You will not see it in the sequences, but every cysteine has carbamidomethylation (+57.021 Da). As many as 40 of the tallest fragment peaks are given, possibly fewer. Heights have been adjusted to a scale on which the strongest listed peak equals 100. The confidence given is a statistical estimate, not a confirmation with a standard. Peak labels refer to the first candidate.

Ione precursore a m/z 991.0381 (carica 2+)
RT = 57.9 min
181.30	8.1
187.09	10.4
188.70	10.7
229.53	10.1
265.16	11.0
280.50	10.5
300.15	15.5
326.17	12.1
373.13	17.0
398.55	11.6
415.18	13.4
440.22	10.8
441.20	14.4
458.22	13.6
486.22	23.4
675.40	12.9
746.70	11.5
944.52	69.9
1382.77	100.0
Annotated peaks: 944.52 y8 | 1382.77 y12 | 300.15 b3 | 415.18 b4 | 486.22 b5 | 458.22 a5 | 326.17 LPD internal | 373.13 GEDA internal
Hits:
  LGEDALPDLIPNLMQTLK [90%]
Elemental formula: C88H149N21O28S | Monoisotopic mass: 1980.0602 Da | Mass error: +0.7 ppm | Bonds covered: 5 of 17 | Measured neutral mass: 1980.062 Da | Order not fixed by the main ion series: L1-E3, P7-I10, P11-K18

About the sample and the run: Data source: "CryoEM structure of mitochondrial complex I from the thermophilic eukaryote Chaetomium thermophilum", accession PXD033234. Taxon: Thermochaetoides thermophila. Recorded for this sample: material: purified mitochondrial complex I. The peptides result from digestion with trypsin. Which instrument and fragmentation? Orbitrap Fusion Lumos and HCD.